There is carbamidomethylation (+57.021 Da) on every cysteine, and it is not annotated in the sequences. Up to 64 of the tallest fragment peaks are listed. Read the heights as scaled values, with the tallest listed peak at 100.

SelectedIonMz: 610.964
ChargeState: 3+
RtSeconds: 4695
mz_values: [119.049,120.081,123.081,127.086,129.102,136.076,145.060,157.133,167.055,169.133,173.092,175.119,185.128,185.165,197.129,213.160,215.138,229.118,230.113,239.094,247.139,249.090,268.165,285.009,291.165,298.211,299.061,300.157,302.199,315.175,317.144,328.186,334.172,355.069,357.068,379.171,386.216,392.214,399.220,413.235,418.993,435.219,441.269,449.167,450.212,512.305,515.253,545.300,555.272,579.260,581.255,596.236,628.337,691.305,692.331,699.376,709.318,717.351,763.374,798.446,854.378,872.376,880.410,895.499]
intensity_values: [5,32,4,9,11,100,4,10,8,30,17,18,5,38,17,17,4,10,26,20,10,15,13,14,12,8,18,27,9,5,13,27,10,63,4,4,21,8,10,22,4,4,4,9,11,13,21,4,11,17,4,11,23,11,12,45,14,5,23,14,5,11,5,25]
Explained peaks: 175.119: y1 +R | 379.171: y3 +GM[Oxidation] | 450.212: y4 +A | 579.260: y5 +E | 692.331: y6 +I | 763.374: y7 +A | 249.090: b2 +M[Oxidation]T | 449.167: b4 +AE | 596.236: b5 +F | 709.318: b6 +I | 872.376: b7 +Y | 315.175: y3-CH4SO | 386.216: y4-CH4SO | 515.253: y5-CH4SO | 628.337: y6-CH4SO | 699.376: y7-CH4SO | 798.446: y8-CH4SO | 895.499: y9-CH4SO | 691.305: b6-H2O | 854.378: b7-H2O | 268.165: int(PVA) | 413.235: int(VAIE) | 120.081: imm(F) | 136.076: imm(Y)
Plausible peptides: {"M[Oxidation]TAEFIYPVAIEAGM[Oxidation]R": 0.99}
Modifications: oxidation on M1 and oxidation on M15
Chemical formula: C81H127N19O25S2
Matched intensity: 48%
Backbone bonds with an ion: 11 of 15
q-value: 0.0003
From protein: Elongation factor Tu, chloroplastic (tufA, A0T0K6)
Location: 374-389
Taxon: Phaeodactylum tricornutum
Observed mass: 1829.870 Da

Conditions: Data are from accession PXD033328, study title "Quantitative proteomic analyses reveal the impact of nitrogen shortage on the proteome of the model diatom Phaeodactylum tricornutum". The sample was obtained from Phaeodactylum tricornutum. Proteins were proteolysed with trypsin. MS instrument: Q Exactive HF | fragmentation: HCD.